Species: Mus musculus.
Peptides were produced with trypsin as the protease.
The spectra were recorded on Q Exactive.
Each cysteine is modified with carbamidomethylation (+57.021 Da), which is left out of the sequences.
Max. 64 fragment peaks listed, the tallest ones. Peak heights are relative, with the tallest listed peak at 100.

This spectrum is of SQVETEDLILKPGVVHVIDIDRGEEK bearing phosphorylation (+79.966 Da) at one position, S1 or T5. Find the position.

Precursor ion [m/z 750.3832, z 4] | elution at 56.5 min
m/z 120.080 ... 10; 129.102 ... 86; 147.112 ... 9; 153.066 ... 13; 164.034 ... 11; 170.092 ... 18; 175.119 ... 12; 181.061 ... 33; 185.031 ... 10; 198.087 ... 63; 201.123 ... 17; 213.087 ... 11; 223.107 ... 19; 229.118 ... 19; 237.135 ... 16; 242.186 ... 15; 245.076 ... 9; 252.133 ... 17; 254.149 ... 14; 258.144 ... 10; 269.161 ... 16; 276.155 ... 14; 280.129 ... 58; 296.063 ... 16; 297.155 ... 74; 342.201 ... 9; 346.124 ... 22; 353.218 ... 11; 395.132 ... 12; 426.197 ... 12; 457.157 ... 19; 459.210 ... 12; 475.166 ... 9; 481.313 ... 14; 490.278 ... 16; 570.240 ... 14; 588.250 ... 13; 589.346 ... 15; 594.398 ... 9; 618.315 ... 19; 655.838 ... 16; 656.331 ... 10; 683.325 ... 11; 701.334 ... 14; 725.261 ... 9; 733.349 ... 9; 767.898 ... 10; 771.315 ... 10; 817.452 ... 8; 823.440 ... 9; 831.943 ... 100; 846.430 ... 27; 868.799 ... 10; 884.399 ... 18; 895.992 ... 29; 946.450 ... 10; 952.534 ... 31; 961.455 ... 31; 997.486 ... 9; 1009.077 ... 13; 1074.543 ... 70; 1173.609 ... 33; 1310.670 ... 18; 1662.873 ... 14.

The modified site is S1, giving S(ph)QVETEDLILKPGVVHVIDIDRGEEK. The signal assigned to b2 at 296.063, b3 at 395.132 and y23^3 at 868.799 is compatible with S1 and not with T5.

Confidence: 99%
Ion assignments: 147.112 -> y1, 276.155 -> y2, 618.315 -> y5, 733.349 -> y6, 846.430 -> y7, 961.455 -> y8, 1074.543 -> y9, 1173.609 -> y10, 1310.670 -> y11, 655.838 -> y11^2, 1662.873 -> y15, 831.943 -> y15^2, 895.992 -> y16^2, 952.534 -> y17^2, 1009.077 -> y18^2, 868.799 -> y23^3, 296.063 -> b2, 395.132 -> b3, 129.102 -> y1-18, 258.144 -> y2-18, 198.087 -> b2-98, 297.155 -> b3-98, 426.197 -> b4-98, 771.315 -> b7-98, 884.399 -> b8-98, 997.486 -> b9-98, 201.123 -> internal VE-28, 229.118 -> internal VE, 237.135 -> internal VH, 242.186 -> internal LK, 245.076 -> internal ED, 254.149 -> internal PGV, 342.201 -> internal DLI, 346.124 -> internal TED, 353.218 -> internal PGVV, 459.210 -> internal VETE, 475.166 -> internal ETED, 490.278 -> internal PGVVH, 589.346 -> internal PGVVHV